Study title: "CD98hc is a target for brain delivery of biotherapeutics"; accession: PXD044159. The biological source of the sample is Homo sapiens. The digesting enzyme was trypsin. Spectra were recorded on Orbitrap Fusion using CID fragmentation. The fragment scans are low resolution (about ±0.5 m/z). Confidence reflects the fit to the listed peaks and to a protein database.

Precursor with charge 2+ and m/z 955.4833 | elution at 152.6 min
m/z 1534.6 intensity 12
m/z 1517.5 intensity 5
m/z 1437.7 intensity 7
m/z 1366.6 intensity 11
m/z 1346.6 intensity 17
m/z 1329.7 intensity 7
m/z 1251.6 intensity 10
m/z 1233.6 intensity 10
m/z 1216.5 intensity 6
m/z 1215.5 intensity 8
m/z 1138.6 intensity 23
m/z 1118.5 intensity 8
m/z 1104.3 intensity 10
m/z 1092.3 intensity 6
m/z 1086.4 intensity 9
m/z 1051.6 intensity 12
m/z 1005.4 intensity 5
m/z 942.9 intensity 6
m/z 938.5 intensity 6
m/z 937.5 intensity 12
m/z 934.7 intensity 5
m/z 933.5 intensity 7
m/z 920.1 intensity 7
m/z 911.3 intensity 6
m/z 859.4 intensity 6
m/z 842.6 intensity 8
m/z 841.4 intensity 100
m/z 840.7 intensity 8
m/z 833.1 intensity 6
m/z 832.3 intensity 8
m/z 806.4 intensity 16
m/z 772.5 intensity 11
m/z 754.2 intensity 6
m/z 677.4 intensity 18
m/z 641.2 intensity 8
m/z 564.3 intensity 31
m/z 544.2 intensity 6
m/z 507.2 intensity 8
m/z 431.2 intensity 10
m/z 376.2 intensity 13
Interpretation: EVPFADLSNMEIGMK[TMT6plex] - secure
Monoisotopic mass: 1908.9528 Da; Organism: Homo sapiens; Neutral mass: 1908.952 Da
Fragment matches:
841.4 → y13++
564.3 → y3
1138.6 → y8
677.4 → y4
1346.6 → b12
806.4 → y5
376.2 → y1
937.5 → y6
1051.6 → y7
1534.6 → b14
772.5 → b7
1366.6 → y10
1104.3 → b10
1251.6 → y9
1233.6 → b11
1086.4 → b10-H2O
641.2 → b6-H2O
507.2 → y2
832.3 → y13-H2O++
1215.5 → b11-H2O
1329.7 → b12-NH3
1437.7 → y11
754.2 → b7-H2O
544.2 → b5
938.5 → y6 13C
859.4 → b8
1517.5 → b14-NH3